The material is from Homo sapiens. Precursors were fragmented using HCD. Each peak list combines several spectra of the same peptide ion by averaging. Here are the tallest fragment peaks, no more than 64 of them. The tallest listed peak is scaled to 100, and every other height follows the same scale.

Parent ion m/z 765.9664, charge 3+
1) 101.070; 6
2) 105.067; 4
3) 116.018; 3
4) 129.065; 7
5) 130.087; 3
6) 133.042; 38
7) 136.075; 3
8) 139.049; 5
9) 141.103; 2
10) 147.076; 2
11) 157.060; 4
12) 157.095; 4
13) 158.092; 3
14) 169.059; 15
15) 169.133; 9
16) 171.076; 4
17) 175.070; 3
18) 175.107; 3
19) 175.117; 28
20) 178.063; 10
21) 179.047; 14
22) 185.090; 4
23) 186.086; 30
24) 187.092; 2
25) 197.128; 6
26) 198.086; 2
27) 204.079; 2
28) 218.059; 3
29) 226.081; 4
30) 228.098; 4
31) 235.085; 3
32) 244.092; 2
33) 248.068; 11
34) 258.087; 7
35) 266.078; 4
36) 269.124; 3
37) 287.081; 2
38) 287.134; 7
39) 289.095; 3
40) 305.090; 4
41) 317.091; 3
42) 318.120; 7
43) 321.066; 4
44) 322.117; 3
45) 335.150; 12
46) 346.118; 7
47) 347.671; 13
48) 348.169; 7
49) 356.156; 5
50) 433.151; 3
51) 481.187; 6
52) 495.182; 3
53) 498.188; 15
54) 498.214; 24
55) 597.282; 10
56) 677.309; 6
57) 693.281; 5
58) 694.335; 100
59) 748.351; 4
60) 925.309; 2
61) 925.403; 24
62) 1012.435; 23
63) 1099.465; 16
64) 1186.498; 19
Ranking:
1) GQTSC[+57.0215]GSSC[+57.0215]GQSSSC[+57.0215]APVYC[+57.0215]R: secure
Mods: carbamidomethylation on C5, carbamidomethylation on C9, carbamidomethylation on C15 and carbamidomethylation on C20
Formula: C86H138N30O36S4
Theoretical neutral mass: 2294.8773 Da
Explained intensity: 78%
Cleavages seen: 12 of 20
Residues whose order the peaks leave open: G1-Q2, S4-C9, G10-Q11, C15-A16
Annotated peaks: immonium Q = 101.070, immonium C(cam) = 133.042, immonium Y = 136.075, int SS-CO = 147.076, int SS-H2O = 157.060, a2 = 158.092, b2-NH3 = 169.059, int PV-CO = 169.133, int SS = 175.070, y1 = 175.117, b2 = 186.086, b2 M+1 = 187.092, int PV = 197.128, int C[+57.0215]G = 218.059, int SC[+57.0215] = 248.068, b3-H2O = 269.124, int SC[+57.0215]G-H2O = 287.081, b3 = 287.134, int SC[+57.0215]G = 305.090, y2-NH3 = 318.120, y2 = 335.150, int C[+57.0215]GQ = 346.118, y5^2 = 347.671, y5^2 M+1 = 348.169, b4-H2O = 356.156, int SC[+57.0215]GQ = 433.151, y3-NH3 = 481.187, y3 = 498.214, y4 = 597.282, y5-NH3 = 677.309, y5 = 694.335, y6-NH3 = 748.351, b9 = 925.309, y7 = 925.403, y8 = 1012.435, y9 = 1099.465, y10 = 1186.498